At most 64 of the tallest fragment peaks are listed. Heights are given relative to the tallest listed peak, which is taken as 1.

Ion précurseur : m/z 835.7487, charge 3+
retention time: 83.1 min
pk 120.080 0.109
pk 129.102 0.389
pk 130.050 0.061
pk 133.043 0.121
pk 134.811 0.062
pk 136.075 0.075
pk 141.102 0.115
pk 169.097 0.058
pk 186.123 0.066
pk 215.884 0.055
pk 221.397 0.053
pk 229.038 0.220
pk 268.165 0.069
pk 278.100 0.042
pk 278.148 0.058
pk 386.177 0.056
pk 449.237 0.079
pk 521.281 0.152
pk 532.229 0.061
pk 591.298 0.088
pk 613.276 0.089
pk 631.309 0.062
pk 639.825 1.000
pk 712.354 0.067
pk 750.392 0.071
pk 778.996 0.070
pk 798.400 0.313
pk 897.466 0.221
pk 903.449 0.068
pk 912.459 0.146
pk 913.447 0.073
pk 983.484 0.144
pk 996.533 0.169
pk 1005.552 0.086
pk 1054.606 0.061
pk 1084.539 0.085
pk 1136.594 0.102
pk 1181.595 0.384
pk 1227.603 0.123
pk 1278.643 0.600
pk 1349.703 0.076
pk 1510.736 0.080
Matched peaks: y4 at 521.281, y7 at 912.459, y8 at 983.484, y9 at 1084.539, y10 at 1181.595, y10^2 at 591.298, y11 at 1278.643, y11^2 at 639.825, b1 at 186.123, b7 at 798.400, b8 at 897.466, b8^2 at 449.237, b9 at 996.533, b11 at 1227.603, y1-NH3 at 130.050, y11-NH3^2 at 631.309, b2-NH3 at 268.165, internal-PA-CO at 141.102, internal-PA at 169.097, immonium F at 120.080, immonium C(cam) at 133.043, immonium Y at 136.075
What it could be:
#1 (cam)-KVPADTEVVC(cam)APPTAYIDFARQ	0.45
#2 K(cam)VPADTEVVC(cam)APPTAYIDFARQ	0.30
#3 KVPAD(cam)TEVVC(cam)APPTAYIDFARQ	0.05
#4 KVPADTE(cam)VVC(cam)APPTAYIDFARQ	0.05
Protein: Triosephosphate isomerase (TPI1, P60174)
Location: 33-54
Organism: Homo sapiens
Neutral mass: 2504.224 Da

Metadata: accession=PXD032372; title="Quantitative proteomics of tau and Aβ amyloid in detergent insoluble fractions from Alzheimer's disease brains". The analysed material came from Homo sapiens. Recorded for this sample: material: frontal cortex; clinical group: Alzheimer's disease. The protease here was Lys-N. Spectra were acquired by HCD fragmentation; the instrument was Orbitrap Eclipse.